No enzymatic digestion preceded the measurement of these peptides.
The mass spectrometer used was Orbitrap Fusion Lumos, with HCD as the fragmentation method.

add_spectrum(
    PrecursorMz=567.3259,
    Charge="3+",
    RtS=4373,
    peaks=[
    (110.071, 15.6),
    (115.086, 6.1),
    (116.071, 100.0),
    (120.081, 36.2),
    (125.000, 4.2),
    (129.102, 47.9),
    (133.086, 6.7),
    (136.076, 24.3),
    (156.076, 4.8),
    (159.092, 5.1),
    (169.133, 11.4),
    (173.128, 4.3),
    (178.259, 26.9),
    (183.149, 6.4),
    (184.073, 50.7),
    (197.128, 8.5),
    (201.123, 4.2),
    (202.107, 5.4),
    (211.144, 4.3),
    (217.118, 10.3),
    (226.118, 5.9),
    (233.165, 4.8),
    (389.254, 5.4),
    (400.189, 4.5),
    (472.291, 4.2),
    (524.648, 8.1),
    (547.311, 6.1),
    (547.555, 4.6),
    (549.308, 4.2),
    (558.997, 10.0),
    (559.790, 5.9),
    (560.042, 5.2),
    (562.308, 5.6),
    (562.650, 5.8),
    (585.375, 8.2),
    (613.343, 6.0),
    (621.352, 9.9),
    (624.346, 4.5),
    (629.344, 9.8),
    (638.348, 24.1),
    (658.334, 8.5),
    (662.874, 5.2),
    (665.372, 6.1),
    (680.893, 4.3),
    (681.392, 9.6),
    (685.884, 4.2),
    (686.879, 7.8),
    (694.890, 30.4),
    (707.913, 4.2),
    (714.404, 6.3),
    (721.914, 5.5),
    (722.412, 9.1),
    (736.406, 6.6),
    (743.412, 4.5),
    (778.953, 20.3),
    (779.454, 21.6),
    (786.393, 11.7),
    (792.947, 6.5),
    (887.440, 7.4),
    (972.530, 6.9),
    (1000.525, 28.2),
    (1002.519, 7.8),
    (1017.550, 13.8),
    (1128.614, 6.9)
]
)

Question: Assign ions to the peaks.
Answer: 116.071 y1 +P, 707.913 y12^2, 658.334 b5, 786.393 b6 +Q, 887.440 b7 +T, 1000.525 b8 +L, 1128.614 b9 +K, 638.348 b10^2 +F, 694.890 b11^2 +L, 743.412 b12^2 +P, 792.947 b13^2 +V, 197.128 y2-H2O, 629.344 b10-H2O^2, 685.884 b11-H2O^2, 972.530 a8, 389.254 int LKF, 120.081 immonium F

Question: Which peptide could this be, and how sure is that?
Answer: ERQMLQTLKFLPVP
Conf.: 99%
Other contenders: -